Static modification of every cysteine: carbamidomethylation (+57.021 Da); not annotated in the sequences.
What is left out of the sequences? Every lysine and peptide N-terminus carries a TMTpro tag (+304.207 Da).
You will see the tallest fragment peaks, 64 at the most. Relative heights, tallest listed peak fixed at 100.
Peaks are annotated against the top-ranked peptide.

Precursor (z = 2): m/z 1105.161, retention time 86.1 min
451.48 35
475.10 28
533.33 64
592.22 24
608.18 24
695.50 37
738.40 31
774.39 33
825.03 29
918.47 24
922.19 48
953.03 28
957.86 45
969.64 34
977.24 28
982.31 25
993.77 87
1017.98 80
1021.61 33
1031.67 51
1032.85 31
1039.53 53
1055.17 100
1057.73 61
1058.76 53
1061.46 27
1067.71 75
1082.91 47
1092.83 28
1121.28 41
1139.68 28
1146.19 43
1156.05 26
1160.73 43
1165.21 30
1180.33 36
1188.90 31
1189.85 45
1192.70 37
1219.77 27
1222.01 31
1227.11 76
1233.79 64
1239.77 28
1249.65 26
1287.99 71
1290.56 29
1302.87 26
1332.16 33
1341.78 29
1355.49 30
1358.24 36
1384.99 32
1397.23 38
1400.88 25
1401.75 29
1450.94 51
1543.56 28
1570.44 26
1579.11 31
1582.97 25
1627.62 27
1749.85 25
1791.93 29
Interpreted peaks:
451.48	y1 +K
695.50	y3 +ML
1021.61	y6 +VIN
1249.65	y8 +DL
1450.94	y10 +SN
1791.93	y13 +DIL
533.33	b2 +LD
1188.90	b8
1400.88	b10 +VI
First choice: LDILSNDLVINMLK
Estimated probability: 99%
Alternatives: none
Modifications: only the fixed ones
Intensity explained: 13%
Bonds covered: 8 of 13
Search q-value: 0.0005
Order not shown by the fragments: S5-N6, D7-L8, V9-I10, M12-L13

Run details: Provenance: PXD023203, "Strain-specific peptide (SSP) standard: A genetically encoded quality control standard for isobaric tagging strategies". Organism(s): Mus musculus. Recorded for this sample: material: liver; mixed channels: liver from 8 mouse strains (129S1/SvImJ, A/J, C57BL/6J, CAST/EiJ, NOD/ShiLtJ, NZO/HlLtJ, PWK/PhJ, WSB/EiJ). Digestion enzyme: trypsin. The spectra come from Orbitrap Eclipse, and fragmentation was by CID. Expect fragment mass errors of up to 0.5 m/z.